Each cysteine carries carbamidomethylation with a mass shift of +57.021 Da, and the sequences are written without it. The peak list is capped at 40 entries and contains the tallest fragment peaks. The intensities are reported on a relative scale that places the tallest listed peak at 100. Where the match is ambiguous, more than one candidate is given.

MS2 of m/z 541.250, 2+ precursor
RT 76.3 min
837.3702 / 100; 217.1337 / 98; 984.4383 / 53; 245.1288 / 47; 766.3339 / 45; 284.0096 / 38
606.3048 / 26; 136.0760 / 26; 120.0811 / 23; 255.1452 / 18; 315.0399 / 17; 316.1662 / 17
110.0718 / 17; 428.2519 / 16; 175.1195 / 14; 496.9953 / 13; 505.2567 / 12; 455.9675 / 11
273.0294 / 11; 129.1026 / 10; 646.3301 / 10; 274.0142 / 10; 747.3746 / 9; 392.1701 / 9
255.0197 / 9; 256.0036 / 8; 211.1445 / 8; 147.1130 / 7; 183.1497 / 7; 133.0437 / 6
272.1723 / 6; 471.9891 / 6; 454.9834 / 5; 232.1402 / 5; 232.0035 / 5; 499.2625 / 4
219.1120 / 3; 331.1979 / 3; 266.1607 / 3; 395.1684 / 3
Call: PFACTICGR
Match probability: 99%
Formula: C45H72N14O13S2; Calculated monoisotopic mass: 1080.4845 Da; Share of listed intensity explained: 62%
Fragment annotation:
* 175.1195 = y1 +R
* 232.1402 = y2 +G
* 392.1701 = y3 +C
* 505.2567 = y4 +I
* 606.3048 = y5 +T
* 766.3339 = y6 +C
* 837.3702 = y7 +A
* 984.4383 = y8 +F
* 245.1288 = b2 +PF
* 316.1662 = b3 +A
* 217.1337 = a2
* 219.1120 = internal-FA
* 120.0811 = imm(F)
* 133.0437 = imm(C(cam))

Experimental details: Source organism: Homo sapiens. Sample details: strain: HEK293T; material: cells; method: Q Exactive, data-dependent MS/MS. Proteolysis was carried out with trypsin. The spectra were recorded with HCD fragmentation.